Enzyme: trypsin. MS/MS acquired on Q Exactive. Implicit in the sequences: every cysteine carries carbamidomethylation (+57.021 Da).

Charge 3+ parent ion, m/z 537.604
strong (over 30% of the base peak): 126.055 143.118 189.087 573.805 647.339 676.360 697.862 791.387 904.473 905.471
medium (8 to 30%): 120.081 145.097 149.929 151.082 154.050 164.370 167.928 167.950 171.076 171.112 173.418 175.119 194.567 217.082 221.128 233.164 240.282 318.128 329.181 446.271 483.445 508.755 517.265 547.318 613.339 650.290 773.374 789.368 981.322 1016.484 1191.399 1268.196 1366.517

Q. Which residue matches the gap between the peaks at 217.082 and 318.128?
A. Observed difference: 101.046. Matching residue: threonine (T). Residue mass: 101.048.

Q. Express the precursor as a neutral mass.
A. First m/z − 1.00728, then × 3: 1609.790 Da.

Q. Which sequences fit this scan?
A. SETFINLREVCSR
Certainty: near certain
Not ruled out: n/a

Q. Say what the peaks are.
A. y1 at 175.119, y5 at 650.290, y8²⁺ at 517.265, y9²⁺ at 573.805, y10²⁺ at 647.339, y11²⁺ at 697.862, b2 at 217.082, b3 at 318.128, y6-NH3 at 789.368, y8-NH3 at 1016.484, y8-NH3²⁺ at 508.755, a2 at 189.087, immonium F at 120.081
Probable second peptide in the scan: GLIDETTGLR/2 at m/z 537.79, with b2 at 171.112, y4 at 446.271, y5 at 547.318, y6 at 676.360, y7 at 791.387, y8 at 904.473